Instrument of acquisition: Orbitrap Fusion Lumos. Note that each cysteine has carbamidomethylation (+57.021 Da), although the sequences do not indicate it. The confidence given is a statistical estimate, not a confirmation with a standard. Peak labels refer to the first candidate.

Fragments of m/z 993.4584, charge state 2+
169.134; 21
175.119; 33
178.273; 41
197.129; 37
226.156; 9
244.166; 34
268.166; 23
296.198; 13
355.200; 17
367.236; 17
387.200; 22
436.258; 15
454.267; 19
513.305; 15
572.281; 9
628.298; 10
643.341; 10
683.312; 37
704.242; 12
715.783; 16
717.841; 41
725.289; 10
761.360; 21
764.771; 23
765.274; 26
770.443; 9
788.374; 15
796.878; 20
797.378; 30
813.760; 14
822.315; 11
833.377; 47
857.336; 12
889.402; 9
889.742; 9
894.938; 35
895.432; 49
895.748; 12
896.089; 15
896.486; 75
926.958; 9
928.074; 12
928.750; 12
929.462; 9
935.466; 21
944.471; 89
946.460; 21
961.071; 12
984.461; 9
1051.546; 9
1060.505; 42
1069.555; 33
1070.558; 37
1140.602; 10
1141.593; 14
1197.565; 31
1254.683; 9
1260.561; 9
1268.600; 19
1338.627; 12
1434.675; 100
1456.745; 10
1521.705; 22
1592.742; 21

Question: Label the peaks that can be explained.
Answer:
m/z 175.119: y1
m/z 387.200: y3
m/z 572.281: y6
m/z 833.377: y9
m/z 946.460: y10
m/z 1060.505: y11
m/z 1197.565: y12
m/z 1268.600: y13
m/z 197.129: b2
m/z 296.198: b3
m/z 367.236: b4
m/z 454.267: b5
m/z 1434.675: y15-H3PO4
m/z 717.841: y15-H3PO4++
m/z 1521.705: y16-H3PO4
m/z 761.360: y16-H3PO4++
m/z 1592.742: y17-H3PO4
m/z 796.878: y17-H3PO4++
m/z 894.938: y19-H3PO4++
m/z 436.258: b5-H2O
m/z 169.134: a2
m/z 944.471: p-H3PO4++
m/z 984.461: p-H2O++
m/z 268.166: internal PVA
m/z 355.200: internal PVAS
m/z 797.378: y17-H3PO4++ isotope
m/z 895.432: y19-H3PO4++ isotope

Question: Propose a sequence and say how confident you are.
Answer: VPVASPS(ph)AHNISSSGGAPDR
Probability correct: 0.99

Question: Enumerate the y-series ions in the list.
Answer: y1, y3, y6, y9, y10, y11, y12 and y13.